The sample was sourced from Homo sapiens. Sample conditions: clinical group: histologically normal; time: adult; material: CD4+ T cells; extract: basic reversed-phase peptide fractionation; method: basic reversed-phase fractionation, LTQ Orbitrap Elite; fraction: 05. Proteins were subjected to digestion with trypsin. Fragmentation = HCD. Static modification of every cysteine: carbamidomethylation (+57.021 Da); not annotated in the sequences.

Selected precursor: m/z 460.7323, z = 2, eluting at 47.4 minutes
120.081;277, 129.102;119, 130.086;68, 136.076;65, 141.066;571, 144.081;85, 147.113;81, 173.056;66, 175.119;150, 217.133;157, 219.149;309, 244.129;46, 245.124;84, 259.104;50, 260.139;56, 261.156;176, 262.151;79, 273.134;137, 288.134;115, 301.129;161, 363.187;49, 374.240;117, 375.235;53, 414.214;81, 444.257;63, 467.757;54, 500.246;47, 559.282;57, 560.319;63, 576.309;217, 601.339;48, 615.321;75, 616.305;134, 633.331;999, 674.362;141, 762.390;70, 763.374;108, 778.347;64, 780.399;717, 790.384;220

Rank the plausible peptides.
(carb)-PFGNSISR, probability 0.99

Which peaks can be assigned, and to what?
y1 +R 175.119
y2 +S 262.151
y3 +I 375.235
y5 +NS 576.309
y6 +G 633.331
y7 +F 780.399
b1 +(carb)-P 141.066
b2 +F 288.134
y2-NH3 245.124
y4-H2O 444.257
y5-NH3 559.282
y6-H2O 615.321
y6-NH3 616.305
y7-H2O 762.390
y7-NH3 763.374
a2 260.139
internal GNS 259.104
immonium F 120.081

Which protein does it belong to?
Delta(14)-sterol reductase LBR (LBR, Q14739), residues 124 to 131.

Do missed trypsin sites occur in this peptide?
The peptide contains none.